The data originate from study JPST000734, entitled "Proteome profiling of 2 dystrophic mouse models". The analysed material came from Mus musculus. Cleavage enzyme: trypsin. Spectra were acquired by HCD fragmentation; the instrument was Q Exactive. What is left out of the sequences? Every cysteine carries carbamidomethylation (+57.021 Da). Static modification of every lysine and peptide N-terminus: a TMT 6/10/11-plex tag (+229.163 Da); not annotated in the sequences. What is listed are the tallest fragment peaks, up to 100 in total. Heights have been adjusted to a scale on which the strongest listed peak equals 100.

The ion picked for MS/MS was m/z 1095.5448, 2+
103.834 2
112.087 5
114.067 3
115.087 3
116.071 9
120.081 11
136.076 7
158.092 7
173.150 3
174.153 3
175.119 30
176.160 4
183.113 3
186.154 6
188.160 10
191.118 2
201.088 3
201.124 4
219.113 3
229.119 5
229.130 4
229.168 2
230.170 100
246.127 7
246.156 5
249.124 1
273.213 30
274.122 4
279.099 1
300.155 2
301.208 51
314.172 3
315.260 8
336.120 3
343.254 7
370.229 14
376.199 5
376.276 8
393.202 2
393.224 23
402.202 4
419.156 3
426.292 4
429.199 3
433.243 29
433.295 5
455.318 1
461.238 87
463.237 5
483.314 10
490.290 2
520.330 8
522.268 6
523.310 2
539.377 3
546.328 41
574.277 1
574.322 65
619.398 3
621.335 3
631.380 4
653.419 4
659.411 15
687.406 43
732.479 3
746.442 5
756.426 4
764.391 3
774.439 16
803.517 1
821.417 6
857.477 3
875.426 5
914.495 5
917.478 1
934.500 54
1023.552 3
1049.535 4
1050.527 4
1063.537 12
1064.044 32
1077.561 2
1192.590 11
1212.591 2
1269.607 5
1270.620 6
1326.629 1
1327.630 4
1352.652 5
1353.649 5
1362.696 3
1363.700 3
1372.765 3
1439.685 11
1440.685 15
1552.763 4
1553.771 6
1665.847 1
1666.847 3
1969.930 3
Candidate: ACLISM[Oxidation]GYDLGE[Methyl]VEFAR
Confidence: strong
Close rivals: none
Molecular formula: C93[13C]4H153N22[15N]O30S2; Precursor mass error: +2.3 ppm; Explained intensity: 79%; Bonds covered: 16 of 16; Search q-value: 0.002; Protein: Alpha-actinin-3 (Actn3, O88990); Residues: 786-802; Taxon: Mus musculus; Precursor neutral mass: 2189.075 Da; Order not shown by the fragments: none
Explained peaks: 112.087 imm R-NH3 | 120.081 imm F | 136.076 imm Y | 158.092 y1-NH3 | 175.119 y1 | 183.113 internal IS-H2O | 191.118 internal FA-CO | 201.088 internal GE[Methyl] | 201.124 internal IS | 219.113 internal FA | 229.119 internal DL | 229.130 y2-NH3 | 230.170 tag ion | 246.127 internal CL-CO | 246.156 y2 | 273.213 a1 | 274.122 internal CL | 279.099 internal YD | 300.155 internal GE[Methyl]V | 301.208 b1 | 314.172 internal LGE[Methyl] | 336.120 internal GYD | 376.199 y3-NH3 | 393.224 y3 | 429.199 internal DLGE[Methyl] | 433.243 a2 | 461.238 b2 | 522.268 y4 | 546.328 a3 | 574.322 b3 | 621.335 y5 | 659.411 a4 | 687.406 b4 | 746.442 a5 | 756.426 b5-H2O | 764.391 y6 | 774.439 b5 | 821.417 y7 | 857.477 b6-CH4SO | 914.495 b7-CH4SO | 917.478 y8-NH3 | 934.500 y8 | 1049.535 y9 | 1063.537 parent-CH4SO++ | 1077.561 b8-CH4SO | 1192.590 b9-CH4SO | 1212.591 y10 | 1269.607 y11 | 1270.620 y11 isotope | 1352.652 y12-CH4SO | 1353.649 y12-CH4SO isotope | 1362.696 b11-CH4SO | 1363.700 b11-CH4SO isotope | 1439.685 y13-CH4SO | 1440.685 y13-CH4SO isotope | 1552.763 y14-CH4SO | 1553.771 y14-CH4SO isotope | 1665.847 y15-CH4SO